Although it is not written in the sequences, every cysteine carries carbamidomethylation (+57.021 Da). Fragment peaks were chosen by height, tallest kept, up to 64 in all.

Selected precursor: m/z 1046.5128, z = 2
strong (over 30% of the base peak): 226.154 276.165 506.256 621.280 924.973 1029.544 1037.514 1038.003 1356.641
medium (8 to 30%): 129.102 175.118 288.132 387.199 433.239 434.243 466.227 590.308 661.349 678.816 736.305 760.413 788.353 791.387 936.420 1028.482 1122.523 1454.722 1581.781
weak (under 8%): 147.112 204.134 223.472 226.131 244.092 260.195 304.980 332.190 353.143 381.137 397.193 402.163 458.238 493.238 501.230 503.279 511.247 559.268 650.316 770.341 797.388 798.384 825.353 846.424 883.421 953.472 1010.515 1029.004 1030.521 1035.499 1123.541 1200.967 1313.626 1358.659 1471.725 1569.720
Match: QDGPLPKPHSVSLN[Deamidated]DTETR [0.99]
Monoisotopic mass: 2091.0233 Da | Mass error: -5.8 ppm | Explained intensity: 67% | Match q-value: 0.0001 | Source protein: Vesicle-associated membrane protein-associated protein A (Vapa, Q9WV55) | Position in protein: 155-173 | Neutral mass: 2091.011 Da | Residues whose order the peaks leave open: Q1-D2, G3-L5, P6-K7, P8-H9, S12-L13, T16-E17
Fragment assignments: 175.118 = y1; 226.154 = int PK; 244.092 = b2; 276.165 = y2; 381.137 = b4-NH3; 387.199 = y3-H2O; 493.238 = b5-H2O; 506.256 = y4; 511.247 = b5; 621.280 = y5; 678.816 = y12++; 736.305 = y6; 791.387 = y14++; 924.973 = y17++; 936.420 = y8; 953.472 = b9-NH3; 1035.499 = y9; 1037.514 = parent-H2O++; 1038.003 = parent-NH3++; 1122.523 = y10; 1356.641 = y12; 1454.722 = b14-NH3; 1471.725 = b14; 1581.781 = y14

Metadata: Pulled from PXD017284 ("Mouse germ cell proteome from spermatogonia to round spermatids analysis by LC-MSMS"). Sample origin: Mus musculus. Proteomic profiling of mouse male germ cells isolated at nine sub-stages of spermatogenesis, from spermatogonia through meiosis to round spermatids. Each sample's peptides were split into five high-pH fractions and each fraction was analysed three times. Digest: trypsin. Spectra were acquired by HCD fragmentation; the instrument was Q Exactive HF.